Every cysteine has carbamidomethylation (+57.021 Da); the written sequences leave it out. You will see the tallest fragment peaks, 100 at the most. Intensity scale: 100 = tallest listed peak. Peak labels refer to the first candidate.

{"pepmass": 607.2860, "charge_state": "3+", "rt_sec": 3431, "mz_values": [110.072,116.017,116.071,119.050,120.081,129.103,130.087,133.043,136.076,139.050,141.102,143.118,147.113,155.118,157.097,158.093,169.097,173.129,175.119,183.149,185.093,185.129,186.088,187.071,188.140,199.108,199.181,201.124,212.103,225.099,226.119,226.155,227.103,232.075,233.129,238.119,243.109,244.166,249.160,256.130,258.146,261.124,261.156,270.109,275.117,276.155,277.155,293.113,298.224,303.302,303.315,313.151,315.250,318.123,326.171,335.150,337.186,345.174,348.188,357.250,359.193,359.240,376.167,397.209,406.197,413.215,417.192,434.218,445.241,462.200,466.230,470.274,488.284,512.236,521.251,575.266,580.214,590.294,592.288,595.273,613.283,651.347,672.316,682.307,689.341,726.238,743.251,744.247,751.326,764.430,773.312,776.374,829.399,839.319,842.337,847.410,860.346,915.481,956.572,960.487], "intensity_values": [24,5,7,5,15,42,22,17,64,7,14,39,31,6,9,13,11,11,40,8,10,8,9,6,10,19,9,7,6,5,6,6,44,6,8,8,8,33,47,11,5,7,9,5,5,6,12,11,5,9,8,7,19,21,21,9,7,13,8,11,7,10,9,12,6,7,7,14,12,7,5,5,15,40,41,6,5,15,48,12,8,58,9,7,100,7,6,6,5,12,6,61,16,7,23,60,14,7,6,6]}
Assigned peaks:
imm C(cam) 133.043
internal-PA-CO 141.102
internal-SP-CO 157.097
y1-NH3 158.093
internal-PA 169.097
internal-SL-CO 173.129
y1 175.119
internal-SP 185.093
internal-LA 185.129
internal-AD 187.071
a2 199.108
internal-SL 201.124
b2 227.103
internal-ASP-H2O 238.119
internal-ASP 256.130
internal-ASV 258.146
y2-NH3 318.123
b3 326.171
y2 335.150
y6^2 345.174
internal-SLAS 359.193
b4 397.209
y3-NH3 417.192
y3 434.218
internal-TCSL 462.200
b5 512.236
y4 521.251
y5-NH3 575.266
y5 592.288
b6-H2O 595.273
b6 613.283
y6-NH3 672.316
y6 689.341
b7 773.312
y7 776.374
y8-H2O 829.399
b8-H2O 842.337
y8 847.410
b8 860.346
y9 960.487
Putative IDs:
1. PEVADTCSLASPASVCR (confidence 0.99)
Calculated monoisotopic mass: 1818.8240 Da | Precursor mass error: +6.7 ppm | Intensity explained: 51% | Cleavages seen: 15 of 16 | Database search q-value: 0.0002 | From protein: Leukotriene A-4 hydrolase (Lta4h, P24527) | Precursor neutral mass: 1818.836 Da | Residues the ladder does not order: P1-E2

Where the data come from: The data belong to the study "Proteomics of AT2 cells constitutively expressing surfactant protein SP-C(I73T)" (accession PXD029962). Sample: Mus musculus. Sample details: strain: C57BL/6J; material: isolated lung alveolar type 2 cells; genotype: wild type (WT/CreERT). Proteins were digested with trypsin. The peptide ions were fragmented by HCD; the mass spectrometer was Q Exactive HF.